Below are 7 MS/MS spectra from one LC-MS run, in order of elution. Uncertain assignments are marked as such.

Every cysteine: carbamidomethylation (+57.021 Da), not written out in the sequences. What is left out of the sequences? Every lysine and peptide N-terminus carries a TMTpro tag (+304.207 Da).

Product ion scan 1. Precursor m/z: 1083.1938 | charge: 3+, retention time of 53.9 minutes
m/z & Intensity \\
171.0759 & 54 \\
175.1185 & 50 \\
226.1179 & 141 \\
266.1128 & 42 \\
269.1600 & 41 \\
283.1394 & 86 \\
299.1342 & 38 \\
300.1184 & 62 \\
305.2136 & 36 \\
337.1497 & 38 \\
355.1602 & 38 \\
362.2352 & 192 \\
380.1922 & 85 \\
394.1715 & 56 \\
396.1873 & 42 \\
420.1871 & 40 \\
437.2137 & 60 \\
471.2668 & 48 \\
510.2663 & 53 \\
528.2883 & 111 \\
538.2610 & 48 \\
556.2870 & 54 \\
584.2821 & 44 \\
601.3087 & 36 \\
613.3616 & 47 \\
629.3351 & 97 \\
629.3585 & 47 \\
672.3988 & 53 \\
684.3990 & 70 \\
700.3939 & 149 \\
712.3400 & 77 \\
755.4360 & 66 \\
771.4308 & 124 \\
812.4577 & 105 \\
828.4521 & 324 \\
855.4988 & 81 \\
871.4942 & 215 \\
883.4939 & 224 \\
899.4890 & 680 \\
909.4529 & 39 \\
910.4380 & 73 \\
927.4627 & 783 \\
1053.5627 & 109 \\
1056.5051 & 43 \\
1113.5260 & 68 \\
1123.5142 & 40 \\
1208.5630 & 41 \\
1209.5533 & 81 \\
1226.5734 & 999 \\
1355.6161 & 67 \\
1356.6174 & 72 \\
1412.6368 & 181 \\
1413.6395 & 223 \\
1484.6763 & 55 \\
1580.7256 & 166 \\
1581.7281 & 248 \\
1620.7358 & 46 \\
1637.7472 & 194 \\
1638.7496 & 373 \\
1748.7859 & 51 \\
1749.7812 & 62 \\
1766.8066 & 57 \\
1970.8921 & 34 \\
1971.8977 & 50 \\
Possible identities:
  GPP(ox)GAAGAPGPQGFQGPAGEP(ox)GEP(ox)GQTGPAGAR: likely, 65%
Explained peaks: int P(ox)G = 171.08; y1 = 175.12; int PQ = 226.12; int GPQ = 283.14; int P(ox)GQ = 299.13; int GEP(ox) = 300.12; intact tag = 305.21; int PAGE = 355.16; b1 = 362.24; int PGPQ = 380.19; int PGPQG = 437.21; y5 = 471.27; y6 = 528.29; int PGPQGF = 584.28; y7 = 629.34; b4 = 629.36; a5 = 672.40; b5 = 700.39; b6 = 771.43; b7 = 828.45; a8 = 871.49; b8 = 899.49; y10-18 = 909.45; y10-17 = 910.44; y10 = 927.46; b10 = 1053.56; y11 = 1056.51; y12 = 1113.53; y13-18 = 1208.56; y13-17 = 1209.55; y13 = 1226.57; y14 = 1355.62; y14 isotope = 1356.62; y15 = 1412.64; y15 isotope = 1413.64; y17 = 1580.73; y17 isotope = 1581.73; y18-17 = 1620.74; y18 = 1637.75; y18 isotope = 1638.75; y19-17 = 1748.79; y19-17 isotope = 1749.78

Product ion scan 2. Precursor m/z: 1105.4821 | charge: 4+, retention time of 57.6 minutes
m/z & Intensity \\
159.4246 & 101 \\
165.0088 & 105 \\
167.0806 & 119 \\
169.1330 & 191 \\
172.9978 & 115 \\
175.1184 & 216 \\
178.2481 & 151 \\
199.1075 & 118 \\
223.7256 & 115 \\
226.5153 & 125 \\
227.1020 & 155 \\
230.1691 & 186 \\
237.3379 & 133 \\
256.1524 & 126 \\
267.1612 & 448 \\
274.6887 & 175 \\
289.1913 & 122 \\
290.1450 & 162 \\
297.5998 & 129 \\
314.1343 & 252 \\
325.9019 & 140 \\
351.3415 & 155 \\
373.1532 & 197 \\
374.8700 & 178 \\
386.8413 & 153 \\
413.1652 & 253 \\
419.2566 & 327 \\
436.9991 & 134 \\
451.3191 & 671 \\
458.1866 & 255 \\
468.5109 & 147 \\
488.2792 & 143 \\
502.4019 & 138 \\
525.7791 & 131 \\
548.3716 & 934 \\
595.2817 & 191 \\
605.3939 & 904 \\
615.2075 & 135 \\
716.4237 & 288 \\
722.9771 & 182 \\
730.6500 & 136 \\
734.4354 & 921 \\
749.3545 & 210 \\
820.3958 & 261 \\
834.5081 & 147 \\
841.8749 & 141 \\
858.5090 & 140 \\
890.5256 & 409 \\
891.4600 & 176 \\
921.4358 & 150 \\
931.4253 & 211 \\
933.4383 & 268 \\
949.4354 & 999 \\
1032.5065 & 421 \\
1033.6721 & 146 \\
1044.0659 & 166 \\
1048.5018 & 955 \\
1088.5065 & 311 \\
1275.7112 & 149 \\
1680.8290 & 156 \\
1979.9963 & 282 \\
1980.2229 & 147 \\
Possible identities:
  NCP(ox)GAEVP(ox)EGECCP(ox)VCPDGSESP(ox)TDQETTGVEGPK: unlikely, 10%
  NCP(ox)GAEVP(ox)EGECCPVCP(ox)DGSESP(ox)TDQETTGVEGPK: unlikely, 10%
  NCP(ox)GAEVPEGECCP(ox)VCP(ox)DGSESP(ox)TDQETTGVEGPK: unlikely, 10%
  NCP(ox)GAEVP(ox)EGECCP(ox)VCP(ox)DGSESPTDQETTGVEGPK: unlikely, 10%
The site of the modification is ambiguous.
Explained peaks, assuming the first: y2^2 = 274.69; int CP(ox)V = 373.15; b1 = 419.26; y1 = 451.32; int P(ox)TDQ = 458.19; y2 = 548.37; y3 = 605.39; y4-18 = 716.42; y4 = 734.44; b4 = 749.35; b5 = 820.40; y6 = 890.53; a6 = 921.44; b6-18 = 931.43; b6 = 949.44; b7 = 1048.50

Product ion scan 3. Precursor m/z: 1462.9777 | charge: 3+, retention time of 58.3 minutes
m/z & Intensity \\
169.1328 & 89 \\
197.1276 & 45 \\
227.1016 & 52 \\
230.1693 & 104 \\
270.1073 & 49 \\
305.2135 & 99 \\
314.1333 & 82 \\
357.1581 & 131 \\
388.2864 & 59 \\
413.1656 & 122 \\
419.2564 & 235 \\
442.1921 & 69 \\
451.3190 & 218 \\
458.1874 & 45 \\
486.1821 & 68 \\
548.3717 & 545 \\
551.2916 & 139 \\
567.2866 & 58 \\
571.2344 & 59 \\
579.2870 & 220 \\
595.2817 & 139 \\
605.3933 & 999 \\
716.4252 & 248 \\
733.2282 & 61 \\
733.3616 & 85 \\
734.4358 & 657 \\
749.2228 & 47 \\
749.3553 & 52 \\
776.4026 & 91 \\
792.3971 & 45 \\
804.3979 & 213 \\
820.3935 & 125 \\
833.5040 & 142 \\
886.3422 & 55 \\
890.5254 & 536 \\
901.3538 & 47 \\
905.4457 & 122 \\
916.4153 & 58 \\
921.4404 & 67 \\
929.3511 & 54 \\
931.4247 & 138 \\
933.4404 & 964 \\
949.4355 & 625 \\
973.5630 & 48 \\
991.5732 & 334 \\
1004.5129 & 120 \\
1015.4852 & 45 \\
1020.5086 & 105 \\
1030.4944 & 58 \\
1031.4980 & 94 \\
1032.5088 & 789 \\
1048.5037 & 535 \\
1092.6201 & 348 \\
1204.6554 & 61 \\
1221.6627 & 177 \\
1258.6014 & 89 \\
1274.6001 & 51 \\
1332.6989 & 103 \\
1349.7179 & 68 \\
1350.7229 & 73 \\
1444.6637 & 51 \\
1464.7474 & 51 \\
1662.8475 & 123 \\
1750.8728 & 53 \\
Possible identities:
  NCPGAEVPEGECCP(ox)VCP(ox)DGSESPTDQETTGVEGPK: unlikely, 30%
  NCP(ox)GAEVPEGECCP(ox)VCPDGSESPTDQETTGVEGPK: unlikely, 15%
  NCP(ox)GAEVPEGECCPVCP(ox)DGSESPTDQETTGVEGPK: unlikely, 15%
The site of the modification is ambiguous.
Explained peaks, assuming the first: int VP-28 = 169.13; int VP = 197.13; int PE = 227.10; intact tag = 305.21; int ESP = 314.13; int PEGE = 413.17; b1 = 419.26; int PTDQ = 442.19; y1 = 451.32; y2 = 548.37; a2 = 551.29; int PTDQE = 571.23; b2 = 579.29; y3 = 605.39; y4-18 = 716.43; int PEGECC = 733.23; b4 = 733.36; y4 = 734.44; a5 = 776.40; b5 = 804.40; y5 = 833.50; y6 = 890.53; a6 = 905.45; b6-17 = 916.42; b6 = 933.44; y7-18 = 973.56; y7 = 991.57; a7 = 1004.51; b7-17 = 1015.49; b7 = 1032.51; y8 = 1092.62; y9 = 1221.66; b9 = 1258.60; y10-17 = 1332.70; y10 = 1349.72; y10 isotope = 1350.72; b11 = 1444.66; y11 = 1464.75; y13 = 1662.85

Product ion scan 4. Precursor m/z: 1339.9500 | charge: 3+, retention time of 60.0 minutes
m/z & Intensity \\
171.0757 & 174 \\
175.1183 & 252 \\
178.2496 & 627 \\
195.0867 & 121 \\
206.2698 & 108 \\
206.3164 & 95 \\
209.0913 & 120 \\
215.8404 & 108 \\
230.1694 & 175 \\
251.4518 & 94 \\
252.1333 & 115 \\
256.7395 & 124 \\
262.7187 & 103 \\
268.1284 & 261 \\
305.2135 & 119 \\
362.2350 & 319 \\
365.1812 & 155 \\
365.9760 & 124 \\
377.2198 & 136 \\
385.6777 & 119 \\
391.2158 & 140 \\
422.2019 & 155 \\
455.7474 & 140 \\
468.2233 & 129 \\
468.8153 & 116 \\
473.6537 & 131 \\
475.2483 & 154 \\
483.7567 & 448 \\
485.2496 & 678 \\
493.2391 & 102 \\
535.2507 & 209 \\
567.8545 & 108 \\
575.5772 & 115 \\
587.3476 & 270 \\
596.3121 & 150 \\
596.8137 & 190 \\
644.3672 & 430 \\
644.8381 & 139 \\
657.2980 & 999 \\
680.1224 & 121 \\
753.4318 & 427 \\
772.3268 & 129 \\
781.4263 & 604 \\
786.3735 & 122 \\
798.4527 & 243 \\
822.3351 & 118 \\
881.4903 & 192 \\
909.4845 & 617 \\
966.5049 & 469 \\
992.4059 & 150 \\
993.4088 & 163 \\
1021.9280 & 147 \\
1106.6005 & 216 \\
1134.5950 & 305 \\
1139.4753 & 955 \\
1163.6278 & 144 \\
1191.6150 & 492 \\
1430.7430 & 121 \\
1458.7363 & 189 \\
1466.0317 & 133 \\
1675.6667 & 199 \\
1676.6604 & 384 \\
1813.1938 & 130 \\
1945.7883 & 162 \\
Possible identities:
  GPQGHQGPAGPP(ox)GPP(ox)GPP(ox)GPPGVSGGGYDFGYDGDFYR: unlikely, 15%
  GPQGHQGPAGPP(ox)GPP(ox)GPPGPP(ox)GVSGGGYDFGYDGDFYR: unlikely, 15%
The site of the modification is ambiguous.
Explained peaks, assuming the first: int P(ox)G = 171.08; y1 = 175.12; int GH = 195.09; int GPP = 252.13; int GPP(ox) = 268.13; intact tag = 305.21; b1 = 362.24; int PP(ox)GP = 365.18; b5^2 = 391.22; int P(ox)GPPG = 422.20; y3-17 = 468.22; b7-17^2 = 475.25; b7^2 = 483.76; y3 = 485.25; int PAGPP(ox)G = 493.24; int PP(ox)GPP(ox)G = 535.25; b3 = 587.35; b10^2 = 596.31; b10^2 isotope = 596.81; b4 = 644.37; b11^2 = 644.84; y5 = 657.30; a5 = 753.43; y6 = 772.33; b5 = 781.43; a6 = 881.49; b6 = 909.48; b7 = 966.50; y8 = 992.41; y8 isotope = 993.41; a9 = 1106.60; b9 = 1134.60; y9 = 1139.48; a10 = 1163.63; b10 = 1191.62; a13 = 1430.74; b13 = 1458.74; y15 = 1675.67; y15 isotope = 1676.66

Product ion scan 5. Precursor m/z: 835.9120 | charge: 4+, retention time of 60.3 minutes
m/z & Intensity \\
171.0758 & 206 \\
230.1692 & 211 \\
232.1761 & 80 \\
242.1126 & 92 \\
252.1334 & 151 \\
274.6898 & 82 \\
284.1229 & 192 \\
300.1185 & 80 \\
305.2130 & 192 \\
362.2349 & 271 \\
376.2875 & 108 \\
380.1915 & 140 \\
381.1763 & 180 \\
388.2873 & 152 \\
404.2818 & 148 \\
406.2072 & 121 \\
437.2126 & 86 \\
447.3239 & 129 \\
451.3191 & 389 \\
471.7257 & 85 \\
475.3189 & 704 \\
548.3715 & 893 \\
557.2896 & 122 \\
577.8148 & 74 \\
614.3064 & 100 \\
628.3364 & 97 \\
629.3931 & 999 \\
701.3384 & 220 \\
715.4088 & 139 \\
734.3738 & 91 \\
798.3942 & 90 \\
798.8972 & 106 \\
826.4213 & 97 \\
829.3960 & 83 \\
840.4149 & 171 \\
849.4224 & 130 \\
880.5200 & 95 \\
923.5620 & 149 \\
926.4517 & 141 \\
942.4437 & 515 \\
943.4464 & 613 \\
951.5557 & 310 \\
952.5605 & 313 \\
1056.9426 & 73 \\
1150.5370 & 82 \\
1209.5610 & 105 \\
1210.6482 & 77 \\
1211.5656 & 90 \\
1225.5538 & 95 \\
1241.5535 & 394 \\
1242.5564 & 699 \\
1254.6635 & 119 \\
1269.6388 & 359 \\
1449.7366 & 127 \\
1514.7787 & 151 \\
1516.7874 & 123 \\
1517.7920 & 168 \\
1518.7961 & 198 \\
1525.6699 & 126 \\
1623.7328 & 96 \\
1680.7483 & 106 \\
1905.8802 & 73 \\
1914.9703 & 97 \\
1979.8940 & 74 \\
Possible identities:
  GLPGPPGAPGPQGFQGPPGEP(ox)GEP(ox)GASGPMGPR: unlikely, 30%
Explained peaks: int P(ox)GA = 242.11; int PGP = 252.13; int PGE = 284.12; int GEP(ox) = 300.12; intact tag = 305.21; b1 = 362.23; int PGPQ = 380.19; int PPGE = 381.18; int PGPPG = 406.21; int PGPQG = 437.21; a2 = 447.32; y10^2 = 471.73; b2 = 475.32; y5 = 557.29; y6 = 614.31; b4 = 629.39; y7 = 701.34; y9 = 829.40; b7 = 880.52; a8 = 923.56; y10 = 942.44; y10 isotope = 943.45; b8 = 951.56; b8 isotope = 952.56; y13 = 1241.55; b14-17 = 1517.79; b14-17 isotope = 1518.80

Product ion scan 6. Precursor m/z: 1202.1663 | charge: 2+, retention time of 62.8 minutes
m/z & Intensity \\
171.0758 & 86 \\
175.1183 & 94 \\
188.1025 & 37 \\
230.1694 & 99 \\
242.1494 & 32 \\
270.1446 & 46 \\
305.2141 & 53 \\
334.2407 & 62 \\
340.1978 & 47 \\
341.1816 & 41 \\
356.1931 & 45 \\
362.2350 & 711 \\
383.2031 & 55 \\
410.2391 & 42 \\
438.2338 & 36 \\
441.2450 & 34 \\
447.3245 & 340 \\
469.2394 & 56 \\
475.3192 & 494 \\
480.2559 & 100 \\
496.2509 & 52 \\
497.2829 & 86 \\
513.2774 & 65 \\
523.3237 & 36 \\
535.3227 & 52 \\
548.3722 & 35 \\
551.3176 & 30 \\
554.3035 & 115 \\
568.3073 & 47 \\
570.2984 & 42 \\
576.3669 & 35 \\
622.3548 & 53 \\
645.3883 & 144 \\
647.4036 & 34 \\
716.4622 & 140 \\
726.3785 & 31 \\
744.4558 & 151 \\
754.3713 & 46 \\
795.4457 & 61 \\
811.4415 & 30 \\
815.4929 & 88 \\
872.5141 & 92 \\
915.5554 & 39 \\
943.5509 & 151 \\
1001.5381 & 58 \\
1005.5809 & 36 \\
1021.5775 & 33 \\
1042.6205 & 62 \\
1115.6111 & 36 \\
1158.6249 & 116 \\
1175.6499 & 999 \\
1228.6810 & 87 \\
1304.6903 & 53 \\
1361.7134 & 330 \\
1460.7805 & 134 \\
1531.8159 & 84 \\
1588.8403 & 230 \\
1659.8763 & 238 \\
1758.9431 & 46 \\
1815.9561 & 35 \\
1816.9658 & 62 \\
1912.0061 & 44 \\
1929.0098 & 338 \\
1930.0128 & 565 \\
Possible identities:
  GLP(ox)GVAGAVGEP(ox)GPLGIAGPPGAR: likely, 65%
Explained peaks: int P(ox)G = 171.08; y1 = 175.12; int GIA = 242.15; int P(ox)GV = 270.14; intact tag = 305.21; a1 = 334.24; int P(ox)GVA = 341.18; b1 = 362.24; y4-17 = 383.20; int P(ox)GPLG = 438.23; a2 = 447.32; int P(ox)GVAGA = 469.24; b2 = 475.32; y5-17 = 480.26; y5 = 497.28; int P(ox)GPLGI = 551.32; y6 = 554.30; b4 = 645.39; a5 = 716.46; b5 = 744.46; y9 = 795.45; b6 = 815.49; b7 = 872.51; a8 = 915.56; b8 = 943.55; y11 = 1005.58; b9 = 1042.62; y13-17 = 1158.62; y13 = 1175.65; b11 = 1228.68; y14 = 1304.69; y15 = 1361.71; y16 = 1460.78; y17 = 1531.82; y18 = 1588.84; y19 = 1659.88; y20 = 1758.94; y21 = 1815.96; y21 isotope = 1816.97; y22 = 1929.01; y22 isotope = 1930.01

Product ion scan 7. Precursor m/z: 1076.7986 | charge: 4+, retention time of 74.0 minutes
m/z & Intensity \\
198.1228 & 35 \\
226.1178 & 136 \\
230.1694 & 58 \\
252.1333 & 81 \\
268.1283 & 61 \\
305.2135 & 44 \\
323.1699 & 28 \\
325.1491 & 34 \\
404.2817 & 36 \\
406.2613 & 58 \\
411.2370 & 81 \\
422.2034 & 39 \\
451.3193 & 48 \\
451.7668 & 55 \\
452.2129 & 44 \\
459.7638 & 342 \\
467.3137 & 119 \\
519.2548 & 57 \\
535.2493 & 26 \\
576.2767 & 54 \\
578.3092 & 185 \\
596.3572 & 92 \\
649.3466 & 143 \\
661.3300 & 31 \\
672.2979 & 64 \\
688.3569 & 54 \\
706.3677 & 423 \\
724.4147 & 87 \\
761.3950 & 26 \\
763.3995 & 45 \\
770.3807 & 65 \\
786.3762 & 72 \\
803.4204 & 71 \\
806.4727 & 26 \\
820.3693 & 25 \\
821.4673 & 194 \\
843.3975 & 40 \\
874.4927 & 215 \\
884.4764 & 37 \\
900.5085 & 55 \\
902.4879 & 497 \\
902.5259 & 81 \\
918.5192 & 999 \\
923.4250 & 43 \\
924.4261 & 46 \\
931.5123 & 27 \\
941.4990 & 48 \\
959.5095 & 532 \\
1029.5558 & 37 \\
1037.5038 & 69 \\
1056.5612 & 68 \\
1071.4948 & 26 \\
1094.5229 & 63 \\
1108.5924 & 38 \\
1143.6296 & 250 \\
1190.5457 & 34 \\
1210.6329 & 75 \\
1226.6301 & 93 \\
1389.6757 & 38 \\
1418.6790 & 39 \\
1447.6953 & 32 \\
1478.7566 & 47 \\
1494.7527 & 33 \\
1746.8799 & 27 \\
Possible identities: unidentified

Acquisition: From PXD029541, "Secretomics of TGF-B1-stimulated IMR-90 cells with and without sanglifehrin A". Organism of origin: Homo sapiens. Recorded for this sample: strain: IMR-90; material: lung fibroblast culture supernatant (secretome); method: TMT multiplexed, Orbitrap Fusion Lumos; extract: tryptic peptides. The proteins had been digested by trypsin.